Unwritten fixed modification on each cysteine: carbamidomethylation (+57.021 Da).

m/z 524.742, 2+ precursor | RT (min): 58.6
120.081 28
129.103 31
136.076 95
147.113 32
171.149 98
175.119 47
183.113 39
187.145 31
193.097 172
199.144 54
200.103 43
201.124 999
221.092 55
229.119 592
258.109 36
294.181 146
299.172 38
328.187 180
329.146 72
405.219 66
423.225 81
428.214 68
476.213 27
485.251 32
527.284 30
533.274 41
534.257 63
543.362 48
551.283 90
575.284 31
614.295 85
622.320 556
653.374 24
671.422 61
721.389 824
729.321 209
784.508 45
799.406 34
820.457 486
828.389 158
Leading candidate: GYVDEFYR
Chance of being right: 99%
Formula: C49H65N11O15
Explained intensity: 15%
Bond coverage: 5 of 7
Observed mass: 1047.469 Da
Interpreted peaks: {"imm. F": 120.08, "imm. Y": 136.08, "y1": 175.12, "a2": 193.10, "b2": 221.09, "y3": 485.25, "y4": 614.30, "y5": 729.32, "y6": 828.39}
Likely also present: DLVVAQEFK [z=2] - y1 147.11, b2 229.12, y2 294.18, b3 328.19, y3 423.23, y4 551.28, y5 622.32, y6 721.39, y7 820.46

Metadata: Source organism: Moorella thermoacetica ATCC 39073. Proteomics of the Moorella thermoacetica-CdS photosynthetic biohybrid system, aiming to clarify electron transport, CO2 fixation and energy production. Conditions of this sample: strain: ATCC 39073. The proteins were cleaved with trypsin. The mass spectrometer used was Orbitrap Fusion Lumos, with HCD as the fragmentation method.